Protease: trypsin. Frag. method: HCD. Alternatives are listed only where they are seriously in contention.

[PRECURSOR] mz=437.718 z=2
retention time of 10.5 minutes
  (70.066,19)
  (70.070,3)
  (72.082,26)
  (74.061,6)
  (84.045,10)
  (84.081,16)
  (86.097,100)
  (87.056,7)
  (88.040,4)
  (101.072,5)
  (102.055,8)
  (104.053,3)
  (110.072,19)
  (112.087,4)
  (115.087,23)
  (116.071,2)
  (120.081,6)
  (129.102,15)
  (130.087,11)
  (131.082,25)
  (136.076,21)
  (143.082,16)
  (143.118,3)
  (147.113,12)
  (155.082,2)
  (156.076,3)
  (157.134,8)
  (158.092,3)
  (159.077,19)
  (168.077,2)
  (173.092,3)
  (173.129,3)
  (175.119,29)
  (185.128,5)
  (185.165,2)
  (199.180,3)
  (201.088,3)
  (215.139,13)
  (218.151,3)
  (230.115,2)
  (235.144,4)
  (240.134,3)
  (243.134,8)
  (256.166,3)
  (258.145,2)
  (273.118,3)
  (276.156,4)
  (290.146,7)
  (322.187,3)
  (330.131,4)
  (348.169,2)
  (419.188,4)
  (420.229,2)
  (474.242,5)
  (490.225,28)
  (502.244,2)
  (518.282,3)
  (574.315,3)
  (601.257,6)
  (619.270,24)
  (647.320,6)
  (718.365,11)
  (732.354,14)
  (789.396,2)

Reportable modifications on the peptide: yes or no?
No, none.

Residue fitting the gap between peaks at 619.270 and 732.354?
gap=113.084; residue=leucine or isoleucine (L/I); residue mass=113.084

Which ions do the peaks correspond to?
175.119 y1 +R
290.146 y2 +D
419.188 y3 +E
490.225 y4 +A
619.270 y5 +E
732.354 y6 +L
143.082 b2 +AA
256.166 b3 +L
158.092 y1-NH3
273.118 y2-NH3
601.257 y5-H2O
115.087 a2
157.134 int(AL-CO)
173.092 int(EA-CO)
185.128 int(AL)
201.088 int(EA)
215.139 int(LE-CO)
243.134 int(LE)
330.131 int(EAE)
84.045 Imm-E-H2O
86.097 Imm-L/I
88.040 Imm-D
102.055 Imm-E
112.087 Imm-R-NH3

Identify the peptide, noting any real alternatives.
AALEAEDR
Confidence in the match: 99%
Alternatives: none found

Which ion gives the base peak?
The m/z 86.097 peak is Imm-L/I, meaning the immonium ion of leucine or isoleucine.

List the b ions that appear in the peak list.
b2 and b3.

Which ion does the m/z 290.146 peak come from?
The peak at m/z 290.146 is the ion y2, which here means the last 2 residues (DR), charge 1+.

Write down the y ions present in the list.
y1, y2, y3, y4, y5 and y6.